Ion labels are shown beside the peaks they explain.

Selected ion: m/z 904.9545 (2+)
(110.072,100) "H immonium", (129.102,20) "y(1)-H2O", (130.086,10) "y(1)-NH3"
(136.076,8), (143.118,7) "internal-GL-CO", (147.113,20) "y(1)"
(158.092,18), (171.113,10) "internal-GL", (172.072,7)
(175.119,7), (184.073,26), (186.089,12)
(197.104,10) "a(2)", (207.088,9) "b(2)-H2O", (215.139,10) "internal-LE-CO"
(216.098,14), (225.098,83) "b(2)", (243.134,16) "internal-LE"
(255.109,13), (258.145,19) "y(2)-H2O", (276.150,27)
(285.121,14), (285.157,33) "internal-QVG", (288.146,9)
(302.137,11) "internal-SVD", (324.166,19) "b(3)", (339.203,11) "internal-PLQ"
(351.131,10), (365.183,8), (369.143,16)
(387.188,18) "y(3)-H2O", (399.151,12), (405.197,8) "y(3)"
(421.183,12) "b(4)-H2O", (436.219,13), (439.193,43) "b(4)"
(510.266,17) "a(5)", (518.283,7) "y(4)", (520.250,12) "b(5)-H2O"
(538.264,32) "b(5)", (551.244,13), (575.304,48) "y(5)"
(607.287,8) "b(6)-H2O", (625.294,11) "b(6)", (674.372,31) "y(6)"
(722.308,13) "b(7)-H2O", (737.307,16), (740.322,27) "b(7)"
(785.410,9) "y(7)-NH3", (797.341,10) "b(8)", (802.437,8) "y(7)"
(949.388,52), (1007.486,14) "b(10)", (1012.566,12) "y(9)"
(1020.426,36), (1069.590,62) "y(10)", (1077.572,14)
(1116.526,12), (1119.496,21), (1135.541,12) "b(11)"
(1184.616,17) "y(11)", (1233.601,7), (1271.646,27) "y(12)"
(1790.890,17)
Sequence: HSVDVSN[+0.9840]GPLQVGLEEK
Certainty: confident, 99%
Formula: C77H125N21O29 | Share of listed intensity explained: 68% | Observed mass: 1807.894 Da | Order not shown by the fragments: H1-S2, P9-L10

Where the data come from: The study's record names Spodoptera frugiperda and Trichoplusia ni. Experimental condition: strain: Sf21; material: cells; extract: tryptic peptides, high pH reversed-phase prefractionated; method: MaxQuant Andromeda peak list, HCD FTMS. Protease used: trypsin. Multiply charged fragments may be listed at their singly charged m/z, since the data were charge-deconvoluted.